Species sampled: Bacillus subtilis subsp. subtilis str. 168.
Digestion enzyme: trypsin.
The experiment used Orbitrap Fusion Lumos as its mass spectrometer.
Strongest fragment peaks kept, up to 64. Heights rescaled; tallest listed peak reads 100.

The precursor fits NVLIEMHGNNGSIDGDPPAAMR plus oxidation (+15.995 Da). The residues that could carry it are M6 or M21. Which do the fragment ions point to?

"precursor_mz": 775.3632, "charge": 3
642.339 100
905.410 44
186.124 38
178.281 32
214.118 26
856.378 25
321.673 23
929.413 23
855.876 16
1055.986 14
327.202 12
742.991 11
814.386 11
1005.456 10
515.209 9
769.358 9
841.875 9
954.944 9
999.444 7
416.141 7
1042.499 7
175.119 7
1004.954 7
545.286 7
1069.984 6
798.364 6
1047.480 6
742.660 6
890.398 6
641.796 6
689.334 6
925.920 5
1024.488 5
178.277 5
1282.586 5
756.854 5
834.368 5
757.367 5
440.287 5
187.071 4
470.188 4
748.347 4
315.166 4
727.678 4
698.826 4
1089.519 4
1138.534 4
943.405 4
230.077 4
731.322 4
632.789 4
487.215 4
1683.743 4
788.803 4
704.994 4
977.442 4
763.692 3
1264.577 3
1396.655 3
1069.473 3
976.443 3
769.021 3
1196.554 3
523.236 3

Site: M6. Peptide: NVLIEM[Oxidation]HGNNGSIDGDPPAAMR. Evidence: y6²⁺ at 321.673, y6 at 642.339 and y9 at 929.413. Fits M6. Does not fit M21.

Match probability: 99%
What each peak is:
  175.119 y1 +R
  545.286 y5
  642.339 y6 +P
  321.673 y6²⁺
  757.367 y7 +D
  814.386 y8 +G
  929.413 y9 +D
  1042.499 y10 +I
  999.444 y19²⁺
  1055.986 y20²⁺ +L
  214.118 b2 +NV
  327.202 b3 +L
  440.287 b4 +I
  1024.488 b9
  1138.534 b10 +N
  1282.586 b12 +GS
  641.796 b12²⁺
  841.875 b16²⁺
  890.398 b17²⁺ +P
  1047.480 y20-NH3²⁺
  1264.577 b12-H2O
  632.789 b12-H2O²⁺
  689.334 b13-H2O²⁺
  186.124 a2
  769.358 precursor-H2O³⁺